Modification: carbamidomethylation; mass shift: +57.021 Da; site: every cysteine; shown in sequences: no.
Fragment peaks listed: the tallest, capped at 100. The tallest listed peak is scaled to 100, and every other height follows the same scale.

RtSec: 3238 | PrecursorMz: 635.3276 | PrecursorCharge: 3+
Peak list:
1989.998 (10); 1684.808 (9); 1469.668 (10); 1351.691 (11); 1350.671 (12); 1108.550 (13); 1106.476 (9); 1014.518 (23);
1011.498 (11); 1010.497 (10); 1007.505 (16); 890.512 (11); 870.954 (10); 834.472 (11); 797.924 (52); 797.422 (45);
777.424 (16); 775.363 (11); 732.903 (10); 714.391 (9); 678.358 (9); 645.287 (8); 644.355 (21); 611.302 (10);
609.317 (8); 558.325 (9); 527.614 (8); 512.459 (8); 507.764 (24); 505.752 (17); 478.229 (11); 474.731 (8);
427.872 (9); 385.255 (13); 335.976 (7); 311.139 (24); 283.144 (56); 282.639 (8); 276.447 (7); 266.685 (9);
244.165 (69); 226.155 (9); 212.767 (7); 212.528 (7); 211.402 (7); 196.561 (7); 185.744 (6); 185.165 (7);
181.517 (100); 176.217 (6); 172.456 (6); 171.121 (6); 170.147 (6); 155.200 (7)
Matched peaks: 244.165 = y2, 283.144 = a2, 797.924 = y14(2+) iso1, 797.422 = y14(2+), 311.139 = b2, 478.229 = int. YAKD, 834.472 = y7, 870.954 = y15(2+), 732.903 = y13(2+), 558.325 = y5, 226.155 = y2-18
Candidates:
- YFELTSDTLLYAKDPK 0.90
Elemental formula: C89H134N18O28
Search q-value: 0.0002
Source protein: PH domain-containing protein (CHLRE_02g119150v5, A0A2K3E3I8)
Protein's organism: Chlamydomonas reinhardtii
Stretches of unproven order: L4-L9, L10-Y11, A12-D14, P15-K16

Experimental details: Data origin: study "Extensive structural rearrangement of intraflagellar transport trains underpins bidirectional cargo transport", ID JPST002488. Sample species: Chlamydomonas reinhardtii. Digestion was done with trypsin. The experiment used Orbitrap Eclipse as its mass spectrometer.